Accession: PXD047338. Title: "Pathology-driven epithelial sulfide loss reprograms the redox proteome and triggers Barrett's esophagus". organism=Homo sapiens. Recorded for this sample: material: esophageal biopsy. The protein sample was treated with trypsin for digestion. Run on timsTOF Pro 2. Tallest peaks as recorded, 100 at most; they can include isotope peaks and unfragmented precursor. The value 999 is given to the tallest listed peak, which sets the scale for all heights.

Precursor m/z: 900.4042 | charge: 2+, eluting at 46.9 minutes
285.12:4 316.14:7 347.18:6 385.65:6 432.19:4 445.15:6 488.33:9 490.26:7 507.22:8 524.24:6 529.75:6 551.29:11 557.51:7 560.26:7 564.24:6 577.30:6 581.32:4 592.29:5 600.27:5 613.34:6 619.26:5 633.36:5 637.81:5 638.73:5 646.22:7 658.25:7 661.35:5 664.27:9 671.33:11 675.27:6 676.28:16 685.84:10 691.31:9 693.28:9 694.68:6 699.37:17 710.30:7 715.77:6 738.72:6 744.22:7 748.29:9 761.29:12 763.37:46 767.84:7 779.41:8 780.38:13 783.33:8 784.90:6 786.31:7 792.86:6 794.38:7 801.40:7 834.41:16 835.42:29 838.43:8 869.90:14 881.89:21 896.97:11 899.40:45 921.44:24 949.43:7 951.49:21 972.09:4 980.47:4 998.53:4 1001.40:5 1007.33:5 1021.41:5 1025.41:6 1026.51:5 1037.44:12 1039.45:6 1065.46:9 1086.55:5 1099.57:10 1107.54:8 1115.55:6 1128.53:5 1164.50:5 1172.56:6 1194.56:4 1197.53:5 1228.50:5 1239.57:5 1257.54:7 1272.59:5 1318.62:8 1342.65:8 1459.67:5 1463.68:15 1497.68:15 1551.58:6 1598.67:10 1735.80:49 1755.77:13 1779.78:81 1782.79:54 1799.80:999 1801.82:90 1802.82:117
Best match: TNSFGGEWSAPDTM(+15.99)KR (confidence 90%)
Chemical formula: C76H114N22O27S
Calculated mass: 1798.7944 Da
Precursor error: -0.3 ppm
Share of listed intensity explained: 53%
Source protein: Tripartite motif-containing protein 29 (TRIM29, Q14134)
Position in protein: 455-470
Species: Homo sapiens
Observed mass: 1798.794 Da
Specificity: one end was not made by the enzyme
Peaks accounted for: precursor+ at 1799.80; y6+ at 763.37; y8+ at 921.44; y6-CH4SO+ at 699.37; y7+ at 834.41; y13+ at 1497.68; b10+ at 1037.44; y4+ at 551.29; b7+ at 693.28; b5+ at 507.22; b7-H2O+ at 675.27; y14++ at 792.86; b6+ at 564.24; y10-CH4SO+ at 1172.56; b3-H2O+ at 285.12; b4-H2O+ at 432.19